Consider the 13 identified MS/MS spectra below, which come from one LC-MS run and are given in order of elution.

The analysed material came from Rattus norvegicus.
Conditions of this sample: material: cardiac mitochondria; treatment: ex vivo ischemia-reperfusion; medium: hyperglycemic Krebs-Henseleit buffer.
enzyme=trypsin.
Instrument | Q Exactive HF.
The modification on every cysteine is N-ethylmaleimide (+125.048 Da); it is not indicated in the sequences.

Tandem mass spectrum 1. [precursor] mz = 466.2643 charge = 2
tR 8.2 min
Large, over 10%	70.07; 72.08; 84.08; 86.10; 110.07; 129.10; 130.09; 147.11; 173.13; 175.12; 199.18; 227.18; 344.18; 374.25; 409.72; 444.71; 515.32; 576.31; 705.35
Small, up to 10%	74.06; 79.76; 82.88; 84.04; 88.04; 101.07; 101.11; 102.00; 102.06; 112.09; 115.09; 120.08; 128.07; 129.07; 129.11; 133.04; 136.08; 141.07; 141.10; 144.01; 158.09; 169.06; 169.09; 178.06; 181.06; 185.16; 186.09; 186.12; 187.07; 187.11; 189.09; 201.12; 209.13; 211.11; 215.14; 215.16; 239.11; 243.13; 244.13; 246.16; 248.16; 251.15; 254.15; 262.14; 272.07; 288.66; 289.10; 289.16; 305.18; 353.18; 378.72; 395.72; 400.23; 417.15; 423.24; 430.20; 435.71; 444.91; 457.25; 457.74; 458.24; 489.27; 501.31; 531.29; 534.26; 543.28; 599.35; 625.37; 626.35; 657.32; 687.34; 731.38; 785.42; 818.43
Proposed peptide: LLESDKAR (99%)
Modified residues: none
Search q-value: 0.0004
Taxon: Rattus norvegicus
Annotation: immonium L/I 86.10; a2 199.18; y6 705.35; y1 175.12; immonium K-NH3 84.08; y5 576.31; b2 227.18; y6-H2O^2 344.18; y7^2 409.72; y3 374.25; immonium E 102.06; y7 818.43; p-NH3^2 457.74; y1-NH3 158.09; immonium E-H2O 84.04; y6^2 353.18; immonium R-NH3 112.09; y6-H2O 687.34; immonium R 129.11; y4 489.27; y2 246.16; y5^2 288.66; immonium D 88.04; immonium K 101.11

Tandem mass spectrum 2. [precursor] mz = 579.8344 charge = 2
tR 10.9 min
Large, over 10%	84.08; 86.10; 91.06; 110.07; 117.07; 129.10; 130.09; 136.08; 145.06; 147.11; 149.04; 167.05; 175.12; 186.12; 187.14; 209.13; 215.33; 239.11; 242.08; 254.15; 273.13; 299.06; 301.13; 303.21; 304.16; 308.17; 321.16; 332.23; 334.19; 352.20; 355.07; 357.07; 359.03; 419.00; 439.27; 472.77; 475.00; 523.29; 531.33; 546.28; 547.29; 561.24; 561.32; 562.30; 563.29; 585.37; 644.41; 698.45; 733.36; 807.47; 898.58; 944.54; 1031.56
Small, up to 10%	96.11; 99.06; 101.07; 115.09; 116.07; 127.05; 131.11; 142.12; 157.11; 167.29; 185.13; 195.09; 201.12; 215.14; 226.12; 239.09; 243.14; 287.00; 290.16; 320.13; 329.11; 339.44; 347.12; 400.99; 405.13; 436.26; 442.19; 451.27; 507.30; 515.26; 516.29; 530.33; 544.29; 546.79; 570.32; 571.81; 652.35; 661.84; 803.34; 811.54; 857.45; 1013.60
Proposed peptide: ITHYIVEKR (99%)
Modified residues: none
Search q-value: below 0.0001
Taxon: Rattus norvegicus
Annotation: y1 175.12; immonium H 110.07; y7^2 472.77; y6 807.47; y5 644.41; y2 303.21; immonium K-NH3 84.08; immonium L/I 86.10; b3 352.20; y8^2 523.29; y4 531.33; y7 944.54; b3-H2O 334.19; a2 187.14; immonium Y 136.08; b4 515.26; b2 215.14; y1-H2O 157.11

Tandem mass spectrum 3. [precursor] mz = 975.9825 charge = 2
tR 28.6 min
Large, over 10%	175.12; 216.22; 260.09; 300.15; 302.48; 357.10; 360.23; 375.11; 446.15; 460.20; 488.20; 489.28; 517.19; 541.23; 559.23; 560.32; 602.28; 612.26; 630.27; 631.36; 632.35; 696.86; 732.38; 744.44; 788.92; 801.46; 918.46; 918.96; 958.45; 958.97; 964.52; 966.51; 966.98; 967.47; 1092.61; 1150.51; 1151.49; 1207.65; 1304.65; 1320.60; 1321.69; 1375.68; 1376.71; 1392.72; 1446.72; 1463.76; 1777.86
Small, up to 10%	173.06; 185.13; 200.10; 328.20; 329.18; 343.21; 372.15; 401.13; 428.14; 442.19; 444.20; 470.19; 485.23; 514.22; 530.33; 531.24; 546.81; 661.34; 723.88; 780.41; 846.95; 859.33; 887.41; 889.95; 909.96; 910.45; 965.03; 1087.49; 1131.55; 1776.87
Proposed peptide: DGSDIAANDKYGLAAEGKR (99%)
Modified residues: none
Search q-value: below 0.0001
Taxon: Rattus norvegicus
Annotation: p-NH3^2 967.47; b4 375.11; y9 964.52; y13 1392.72; y8 801.46; y14 1463.76; y12 1321.69; y1 175.12; y10 1092.61; y18^2+i 918.96; y14^2 732.38; y18^2 918.46; y3 360.23; y15^2 788.92; y6 631.36; y11 1207.65; p-H2O^2 966.98; b4-H2O 357.10; a5 460.20; y13^2 696.86; b5 488.20; b6 559.23; y5 560.32; b7 630.27; y14-NH3 1446.72; b7-H2O 612.26; y4 489.28; b6-H2O 541.23; y12-NH3 1304.65; y13-NH3 1375.68; b3 260.09; b11 1150.51; y7 744.44; b13 1320.60; DIA internal 300.15; a7 602.28; y12^2 661.34; y17^2 889.95; b2 173.06; b5-H2O 470.19; a6 531.24; AAND internal 372.15; y10^2 546.81; y18-NH3^2 909.96; y15-NH3^2 780.41; b9 859.33; IA internal 185.13; y14-NH3^2 723.88; y3-NH3 343.21

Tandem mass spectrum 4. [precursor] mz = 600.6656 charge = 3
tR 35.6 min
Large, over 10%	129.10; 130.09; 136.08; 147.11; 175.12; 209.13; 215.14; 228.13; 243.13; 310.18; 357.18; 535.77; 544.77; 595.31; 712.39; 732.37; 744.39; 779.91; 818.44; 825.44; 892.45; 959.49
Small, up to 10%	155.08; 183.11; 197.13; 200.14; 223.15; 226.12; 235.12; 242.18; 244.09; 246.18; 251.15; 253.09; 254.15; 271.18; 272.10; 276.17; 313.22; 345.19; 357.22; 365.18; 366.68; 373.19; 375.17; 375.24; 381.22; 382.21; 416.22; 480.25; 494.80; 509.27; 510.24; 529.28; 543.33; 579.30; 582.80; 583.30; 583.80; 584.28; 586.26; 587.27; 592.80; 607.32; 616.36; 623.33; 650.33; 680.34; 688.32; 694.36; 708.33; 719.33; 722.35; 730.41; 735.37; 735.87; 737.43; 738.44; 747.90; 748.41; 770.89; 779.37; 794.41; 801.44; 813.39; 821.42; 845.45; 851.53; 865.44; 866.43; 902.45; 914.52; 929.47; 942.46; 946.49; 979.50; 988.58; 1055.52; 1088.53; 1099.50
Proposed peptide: IKAPGFAHLAGLDKM(+15.99)SK (90%)
Modified residues: oxidation on M15
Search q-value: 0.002
Taxon: Rattus norvegicus
Annotation: y1-H2O 129.10; y1 147.11; y1-NH3 130.09; y14^2 744.39; y15^2 779.91; b16-H2O^2 818.44; y14-CH4SO^2 712.39; b2 242.18; y8 865.44; b3 313.22; y7-CH4SO 730.41; y4 509.27; y7 794.41; b4-NH3^2 197.13; y15-H2O^2 770.89; y14-NH3^2 735.87

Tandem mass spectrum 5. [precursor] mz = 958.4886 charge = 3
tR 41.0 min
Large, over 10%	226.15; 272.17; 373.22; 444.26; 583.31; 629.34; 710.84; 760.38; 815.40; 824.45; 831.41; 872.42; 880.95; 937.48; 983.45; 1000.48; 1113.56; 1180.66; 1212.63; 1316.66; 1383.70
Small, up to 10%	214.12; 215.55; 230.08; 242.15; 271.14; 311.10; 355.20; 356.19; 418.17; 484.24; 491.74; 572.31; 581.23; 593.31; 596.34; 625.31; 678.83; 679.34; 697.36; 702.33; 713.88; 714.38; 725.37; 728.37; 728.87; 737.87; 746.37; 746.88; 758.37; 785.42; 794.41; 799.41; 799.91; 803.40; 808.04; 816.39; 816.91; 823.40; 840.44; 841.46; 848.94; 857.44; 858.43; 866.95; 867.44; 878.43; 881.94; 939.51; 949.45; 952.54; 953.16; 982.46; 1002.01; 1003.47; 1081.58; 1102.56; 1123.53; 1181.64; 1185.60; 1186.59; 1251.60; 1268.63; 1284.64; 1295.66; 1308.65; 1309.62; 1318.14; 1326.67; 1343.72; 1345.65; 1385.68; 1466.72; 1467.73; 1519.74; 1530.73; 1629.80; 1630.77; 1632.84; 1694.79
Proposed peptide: AGIPKEEVKEVYM(+15.99)GNVIQGGEGQAPTR (99%)
Modified residues: oxidation on M13
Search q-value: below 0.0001
Taxon: Rattus norvegicus
Annotation: y10 1000.48; y9 872.42; y11 1113.56; y10-NH3 983.45; y8 815.40; PK internal 226.15; y14 1383.70; y3 373.22; y6 629.34; y12 1212.63; b15^2 831.41; PKEEV internal 583.31; b16^2 880.95; b8 824.45; y4 444.26; b17^2 937.48; b11 1180.66; y24^2 1316.66; y10-H2O 982.46; b3 242.15; b7 725.37; y10-H2O^2 491.74; y13 1326.67; y7 758.37; b9 952.54; y3-NH3 356.19; y15-CH4SO+i 1467.73; y16-CH4SO 1629.80; YM(+15.99) internal 311.10; PKE internal 355.20; GNV internal 271.14; y5 572.31; y15-CH4SO 1466.72; M(+15.99)GNV internal 418.17; b10 1081.58; y13-H2O 1308.65; y4-NH3^2 214.12; b6 596.34; b12 1343.72; y15 1530.73; PKEE internal 484.24

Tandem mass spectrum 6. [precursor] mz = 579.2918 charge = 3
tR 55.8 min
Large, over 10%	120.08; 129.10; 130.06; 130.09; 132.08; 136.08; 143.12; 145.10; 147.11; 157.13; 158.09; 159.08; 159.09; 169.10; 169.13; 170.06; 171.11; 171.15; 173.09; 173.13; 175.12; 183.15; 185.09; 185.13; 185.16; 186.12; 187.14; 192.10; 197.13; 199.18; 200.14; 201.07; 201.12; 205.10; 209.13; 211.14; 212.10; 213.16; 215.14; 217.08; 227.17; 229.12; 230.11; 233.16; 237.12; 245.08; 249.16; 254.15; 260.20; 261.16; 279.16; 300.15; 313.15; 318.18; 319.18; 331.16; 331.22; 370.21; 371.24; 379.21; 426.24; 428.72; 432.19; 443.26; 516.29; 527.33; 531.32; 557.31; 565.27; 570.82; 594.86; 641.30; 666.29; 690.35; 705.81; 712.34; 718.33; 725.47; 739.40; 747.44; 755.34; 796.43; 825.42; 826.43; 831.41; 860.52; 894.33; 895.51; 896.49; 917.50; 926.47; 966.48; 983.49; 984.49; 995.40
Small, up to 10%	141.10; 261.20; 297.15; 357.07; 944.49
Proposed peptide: LLVEFYDSPDPERR (99%)
Modified residues: none
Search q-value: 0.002
Taxon: Rattus norvegicus
Annotation: immonium F 120.08; a2 199.18; immonium Y 136.08; y1 175.12; y12^2 755.34; y7^2 428.72; b2 227.17; y4 557.31; y4^2 279.16; y11^2 705.81; y10^2 641.30; y2 331.22; y1-NH3 158.09
Probably co-isolated: TAGTLFGEGFR, 2+, precursor 578.29. Ions: b2 173.09; b3 230.11; b4 331.16; y3 379.21; y5 565.27; y6 712.34; y7 825.42; y8 926.47; y9 983.49

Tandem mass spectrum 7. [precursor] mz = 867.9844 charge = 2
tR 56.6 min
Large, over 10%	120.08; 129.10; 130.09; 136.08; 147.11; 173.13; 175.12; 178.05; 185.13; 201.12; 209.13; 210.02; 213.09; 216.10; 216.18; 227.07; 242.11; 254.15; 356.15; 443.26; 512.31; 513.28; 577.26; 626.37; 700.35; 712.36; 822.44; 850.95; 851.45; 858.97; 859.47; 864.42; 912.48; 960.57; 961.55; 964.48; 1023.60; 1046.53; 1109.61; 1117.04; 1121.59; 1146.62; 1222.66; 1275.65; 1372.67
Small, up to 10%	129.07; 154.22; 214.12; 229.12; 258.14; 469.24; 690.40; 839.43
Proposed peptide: (+42.01)-AQNLKDLAGRLPSGPR (90%)
Modified residues: acetylation on the N-terminus
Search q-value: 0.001
Taxon: Rattus norvegicus
Annotation: p-NH3^2 859.47; y10^2 512.31; y10 1023.60; b3 356.15; p-H2O^2 858.97; b6 712.36; y1 175.12; y11-NH3 1121.59; b2 242.11; y5 513.28; b10 1109.61; y6 626.37; b4 469.24; y13^2 690.40; a2 214.12

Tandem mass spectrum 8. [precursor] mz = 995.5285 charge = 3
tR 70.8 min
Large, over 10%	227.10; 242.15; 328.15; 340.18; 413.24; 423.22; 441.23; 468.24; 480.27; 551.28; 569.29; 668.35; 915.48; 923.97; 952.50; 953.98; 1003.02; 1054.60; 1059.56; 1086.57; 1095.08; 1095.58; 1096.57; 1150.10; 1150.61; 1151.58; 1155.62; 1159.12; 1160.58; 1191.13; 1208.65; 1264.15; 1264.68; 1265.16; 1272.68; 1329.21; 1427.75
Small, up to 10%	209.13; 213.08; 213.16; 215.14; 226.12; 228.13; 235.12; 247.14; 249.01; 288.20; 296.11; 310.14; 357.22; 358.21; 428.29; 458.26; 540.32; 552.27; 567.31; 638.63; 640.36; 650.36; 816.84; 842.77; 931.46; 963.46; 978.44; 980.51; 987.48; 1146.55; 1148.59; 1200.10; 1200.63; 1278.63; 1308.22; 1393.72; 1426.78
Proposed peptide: TPEIQVQALTGPNQGITEILMNRPHAR (90%)
Modified residues: none
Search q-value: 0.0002
Taxon: Rattus norvegicus
Annotation: y20^2+i 1095.58; y21^2 1159.12; y22^2 1208.65; y18^2 1003.02; y23^2 1272.68; y19^2 1059.56; y20^2 1095.08; y17^2 952.50; b3 328.15; b5 569.29; b4 441.23; y21-NH3^2 1150.61; PE internal 227.10; b6 668.35; y24^2 1329.21; y23-NH3^2 1264.15; a4 413.24; b5-H2O 551.28; PEI internal 340.18; y20-NH3^2 1086.57; y4 480.27; IQ internal 242.15; y21-H2O^2 1150.10; PEIQ internal 468.24; b4-H2O 423.22; y16-NH3^2 915.48; b3-H2O 310.14; QV internal 228.13; b6-H2O 650.36; y25^2 1393.72; PH internal 235.12; ILM internal 358.21; LT internal 215.14; b5-NH3 552.27

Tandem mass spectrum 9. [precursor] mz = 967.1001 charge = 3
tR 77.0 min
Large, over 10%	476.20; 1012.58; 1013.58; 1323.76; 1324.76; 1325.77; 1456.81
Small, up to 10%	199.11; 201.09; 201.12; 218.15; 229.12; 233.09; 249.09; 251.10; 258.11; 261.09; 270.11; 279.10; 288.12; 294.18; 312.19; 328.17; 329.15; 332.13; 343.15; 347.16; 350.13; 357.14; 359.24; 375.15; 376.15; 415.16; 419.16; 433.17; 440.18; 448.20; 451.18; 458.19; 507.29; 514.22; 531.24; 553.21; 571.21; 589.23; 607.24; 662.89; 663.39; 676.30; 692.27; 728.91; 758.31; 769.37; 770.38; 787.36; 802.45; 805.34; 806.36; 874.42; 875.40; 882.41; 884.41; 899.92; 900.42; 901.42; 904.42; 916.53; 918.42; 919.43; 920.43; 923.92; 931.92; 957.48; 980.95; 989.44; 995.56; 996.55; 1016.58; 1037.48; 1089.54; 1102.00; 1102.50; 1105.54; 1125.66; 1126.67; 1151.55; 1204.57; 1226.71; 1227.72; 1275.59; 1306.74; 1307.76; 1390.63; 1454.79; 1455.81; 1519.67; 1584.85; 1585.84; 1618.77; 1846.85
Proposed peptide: YDATM(+15.99)VEINPMVEDADGKVLCMDAK (90%)
Modified residues: oxidation on M5
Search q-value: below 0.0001
Taxon: Rattus norvegicus
Annotation: b2 279.10; y16^2 923.92; y13 1519.67; b4-H2O 433.17; y2 218.15; y9 1089.54; y16 1846.85; y19^2+i 1102.50; b3 350.13; y6 805.34; y6-H2O 787.36; y17^2 980.95; y11 1275.59; y12 1390.63; y7 904.42; y5 692.27; a2 251.10; y10 1204.57; y19^2 1102.00; b3-H2O 332.13; y20^2 1151.55; y15^2 875.40; y18^2 1037.48; b18-H2O^2 989.44; b4 451.18; y2-NH3 201.12; b2-H2O 261.09
Probably co-isolated: TSSAEMPTIPLGSAVEAIR, 2+, precursor 965.50. Ions: b4 347.16; y3 359.24; b5 476.20; b6 607.24; b9 918.42; y10 1012.58; y11 1125.66; y12 1226.71; y13 1323.76

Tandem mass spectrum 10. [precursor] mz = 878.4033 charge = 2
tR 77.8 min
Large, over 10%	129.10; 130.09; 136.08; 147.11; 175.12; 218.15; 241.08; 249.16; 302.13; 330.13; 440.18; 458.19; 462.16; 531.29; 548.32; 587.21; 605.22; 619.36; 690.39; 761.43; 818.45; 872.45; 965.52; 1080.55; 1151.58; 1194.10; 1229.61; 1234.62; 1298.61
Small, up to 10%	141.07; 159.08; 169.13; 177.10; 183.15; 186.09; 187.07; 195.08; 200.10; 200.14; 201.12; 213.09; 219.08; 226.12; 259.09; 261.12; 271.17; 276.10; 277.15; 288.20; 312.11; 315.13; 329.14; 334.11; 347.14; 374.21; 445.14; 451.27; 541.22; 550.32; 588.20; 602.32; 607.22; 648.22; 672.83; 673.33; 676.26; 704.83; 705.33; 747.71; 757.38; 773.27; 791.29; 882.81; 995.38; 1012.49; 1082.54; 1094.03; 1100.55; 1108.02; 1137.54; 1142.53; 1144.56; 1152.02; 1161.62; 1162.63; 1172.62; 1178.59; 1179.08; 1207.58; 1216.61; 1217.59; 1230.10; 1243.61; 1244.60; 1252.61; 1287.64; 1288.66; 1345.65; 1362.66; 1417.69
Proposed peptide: (+42.01)-TDAQM(+15.99)ADFGAAAPYLR (99%)
Modified residues: acetylation on the N-terminus and oxidation on M5
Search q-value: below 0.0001
Annotation: y4 548.32; y8 818.45; y11 1151.58; b5 605.22; y9 965.52; b3 330.13; y5 619.36; y10 1080.55; b2-H2O 241.08; y1 175.12; y6 690.39; immonium Y 136.08; y12-CH4SO 1234.62; b4 458.19; YL-CO internal 249.16; y7 761.43; b5-H2O 587.21; a3 302.13; y4-NH3 531.29; y12 1298.61; DAQM(+15.99) internal 462.16; b4-H2O 440.18; b7 791.29; b6 676.26; b2 259.09; b5-CH4SO 541.22; DA internal 187.07; DAQ internal 315.13; AQ internal 200.10; M(+15.99)AD internal 334.11; y2 288.20; M(+15.99)A internal 219.08; QM(+15.99) internal 276.10; b7-H2O 773.27; DA-CO internal 159.08; b9 995.38; PY internal 261.12; b3-H2O 312.11; YL internal 277.15; PYL internal 374.21; y13-NH3^2 705.33; y3 451.27; y2-NH3 271.17; y5-NH3 602.32; y13-H2O^2 704.83

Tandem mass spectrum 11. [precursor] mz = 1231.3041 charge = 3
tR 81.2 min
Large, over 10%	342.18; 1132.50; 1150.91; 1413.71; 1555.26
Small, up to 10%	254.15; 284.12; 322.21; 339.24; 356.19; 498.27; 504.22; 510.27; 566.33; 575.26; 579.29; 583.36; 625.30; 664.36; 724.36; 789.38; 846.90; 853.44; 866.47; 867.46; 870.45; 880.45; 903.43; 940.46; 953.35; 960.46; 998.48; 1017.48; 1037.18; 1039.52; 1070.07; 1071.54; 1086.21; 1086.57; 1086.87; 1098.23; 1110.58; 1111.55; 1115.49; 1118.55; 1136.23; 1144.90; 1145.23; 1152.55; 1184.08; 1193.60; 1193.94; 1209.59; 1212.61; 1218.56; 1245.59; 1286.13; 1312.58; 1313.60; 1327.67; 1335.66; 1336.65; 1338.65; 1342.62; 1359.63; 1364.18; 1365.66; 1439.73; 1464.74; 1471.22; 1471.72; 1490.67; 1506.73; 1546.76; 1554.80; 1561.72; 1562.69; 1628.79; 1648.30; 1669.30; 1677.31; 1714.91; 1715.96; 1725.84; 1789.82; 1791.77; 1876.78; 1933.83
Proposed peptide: LKPPFPADVGVFGCPTTVANVETVAVSPTICRR (90%)
Modified residues: only the fixed ones
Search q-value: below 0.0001
Taxon: Rattus norvegicus
Annotation: y31^3 1150.91; y28^2 1555.26; y25^2 1413.71; PPF internal 342.18; y24^2 1364.18; y30^2 1677.31; PPFPAD internal 625.30; y31^2 1725.84; y22^2 1286.13; y21^2 1212.61; y26^2+i 1471.72; y29^2 1628.79; y32^3+i 1193.94; y11^2 664.36; y19^2 1070.07; b5-NH3 566.33; y27^2 1506.73; y7-NH3 940.46; b3-NH3 322.21; y26^2 1471.22; y9-NH3 1110.58; PAD internal 284.12; y8-NH3 1039.52; y6-NH3 853.44; b21^2 1118.55; y32^3 1193.60; y23^2 1335.66; PPFPA internal 510.27; b8+i 867.46; b8 866.47; b5 583.36; y28-NH3^2 1546.76; y20^2 1184.08; y6 870.45; b3 339.24; y12-NH3 1439.73

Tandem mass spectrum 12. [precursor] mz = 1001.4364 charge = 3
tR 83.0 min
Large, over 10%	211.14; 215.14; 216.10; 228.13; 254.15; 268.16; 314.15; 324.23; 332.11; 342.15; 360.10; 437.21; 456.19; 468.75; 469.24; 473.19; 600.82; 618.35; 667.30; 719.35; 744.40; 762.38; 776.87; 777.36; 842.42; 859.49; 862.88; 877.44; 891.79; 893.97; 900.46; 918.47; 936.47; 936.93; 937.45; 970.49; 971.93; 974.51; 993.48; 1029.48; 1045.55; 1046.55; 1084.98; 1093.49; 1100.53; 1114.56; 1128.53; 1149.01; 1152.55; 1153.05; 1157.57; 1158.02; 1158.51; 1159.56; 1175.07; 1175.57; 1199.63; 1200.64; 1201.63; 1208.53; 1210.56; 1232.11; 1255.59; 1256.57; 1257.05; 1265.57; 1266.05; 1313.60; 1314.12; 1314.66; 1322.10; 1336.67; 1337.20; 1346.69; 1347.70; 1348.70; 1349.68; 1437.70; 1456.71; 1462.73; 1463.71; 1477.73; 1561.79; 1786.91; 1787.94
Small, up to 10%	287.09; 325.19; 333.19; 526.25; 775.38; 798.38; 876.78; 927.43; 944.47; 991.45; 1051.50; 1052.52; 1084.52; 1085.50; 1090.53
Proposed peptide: MCINTEWGAFGDDGSLEDIRTEFDR (99%)
Modified residues: only the fixed ones
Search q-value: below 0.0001
Taxon: Rattus norvegicus
Annotation: y19^2 1093.49; y12^2 719.35; b2 360.10; a2 332.11; y22^2 1265.57; y13^2+i 777.36; y13^2 776.87; y15^2 862.88; y7^2 468.75; y21^2 1208.53; y20^2 1158.02; y17^2 971.93; y23^2 1322.10; y22-NH3^2 1257.05; y7-H2O 918.47; y20-H2O^2 1149.01; y22-H2O^2 1256.57; y23-NH3^2 1313.60; CIN internal 456.19; y5 667.30; y3 437.21; b3 473.19; y12 1437.70; y19-NH3^2 1084.98; y18-H2O^2 991.45; y16-H2O^2 927.43; y8 1051.50

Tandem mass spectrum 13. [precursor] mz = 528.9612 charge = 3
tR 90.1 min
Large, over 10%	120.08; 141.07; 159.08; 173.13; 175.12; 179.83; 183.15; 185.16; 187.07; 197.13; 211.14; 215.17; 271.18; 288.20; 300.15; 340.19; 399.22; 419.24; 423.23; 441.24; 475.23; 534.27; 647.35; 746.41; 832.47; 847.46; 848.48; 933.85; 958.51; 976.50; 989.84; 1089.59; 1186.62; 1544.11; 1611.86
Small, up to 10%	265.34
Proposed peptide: GELVPLETVLDMLR (99%)
Modified residues: none
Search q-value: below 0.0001
Annotation: y5 647.35; PL-CO internal 183.15; b3 300.15; b2 187.07; y4 534.27; y3 419.24; PL internal 211.14; y8 976.50; y7 847.46; a2 159.08; y1 175.12; PLE internal 340.19; y8-H2O 958.51; y9 1089.59; y2-NH3 271.18; y2 288.20; y6 746.41; PLET internal 441.24; b4 399.22; VP internal 197.13